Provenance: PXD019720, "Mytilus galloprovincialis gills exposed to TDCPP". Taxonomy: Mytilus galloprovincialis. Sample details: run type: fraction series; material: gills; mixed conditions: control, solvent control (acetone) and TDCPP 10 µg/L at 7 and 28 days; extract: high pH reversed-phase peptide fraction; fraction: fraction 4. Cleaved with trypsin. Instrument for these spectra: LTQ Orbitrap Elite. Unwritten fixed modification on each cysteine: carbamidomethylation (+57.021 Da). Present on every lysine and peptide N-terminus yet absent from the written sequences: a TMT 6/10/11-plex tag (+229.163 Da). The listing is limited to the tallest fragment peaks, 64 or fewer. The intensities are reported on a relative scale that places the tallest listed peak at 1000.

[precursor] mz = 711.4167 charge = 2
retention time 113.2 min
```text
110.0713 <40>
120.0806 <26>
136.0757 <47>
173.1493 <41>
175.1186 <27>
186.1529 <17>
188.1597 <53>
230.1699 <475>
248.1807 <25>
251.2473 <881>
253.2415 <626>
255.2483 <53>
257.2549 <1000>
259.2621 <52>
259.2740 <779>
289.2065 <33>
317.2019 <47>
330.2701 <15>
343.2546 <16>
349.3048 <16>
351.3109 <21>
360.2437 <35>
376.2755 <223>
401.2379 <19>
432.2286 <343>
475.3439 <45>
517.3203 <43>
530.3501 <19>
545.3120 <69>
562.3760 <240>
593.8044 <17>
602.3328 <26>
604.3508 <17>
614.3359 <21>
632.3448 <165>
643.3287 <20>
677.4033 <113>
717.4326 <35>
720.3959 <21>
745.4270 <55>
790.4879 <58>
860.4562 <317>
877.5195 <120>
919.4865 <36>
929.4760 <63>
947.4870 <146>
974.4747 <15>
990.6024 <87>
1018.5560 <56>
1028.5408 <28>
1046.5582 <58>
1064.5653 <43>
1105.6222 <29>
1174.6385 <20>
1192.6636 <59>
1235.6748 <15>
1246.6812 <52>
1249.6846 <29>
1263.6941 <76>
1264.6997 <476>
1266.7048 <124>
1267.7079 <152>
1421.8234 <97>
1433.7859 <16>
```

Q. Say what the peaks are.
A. cleaved tag (230.17), a1 (289.21), b1 (317.20), y1 (376.28), b2 (432.23), y2 (475.34), a3 (517.32), b3 (545.31), y3 (562.38), a4 (604.35), b4-H2O (614.34), b4 (632.34), y4 (677.40), a5 (717.43), b5 (745.43), y5 (790.49), b6 (860.46), y6 (877.52), a7 (919.49), b7-H2O (929.48), b7 (947.49), y7 (990.60), a8 (1018.56), b8-H2O (1028.54), b8 (1046.56), y8 (1105.62), prec (1421.82)

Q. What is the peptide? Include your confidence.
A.
- SDISLDSVK [99%]

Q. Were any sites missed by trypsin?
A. It has none.

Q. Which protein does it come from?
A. Metalloendopeptidase (MGAL_10B067281, A0A8B6BG18), residues 906 to 914.

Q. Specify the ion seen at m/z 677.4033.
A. m/z 677.4033 corresponds to y4, i.e. the last 4 residues (DSVK), charge 1+.

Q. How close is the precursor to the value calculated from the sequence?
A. The m/z should be 711.4162 in theory, so the error is +0.7 ppm.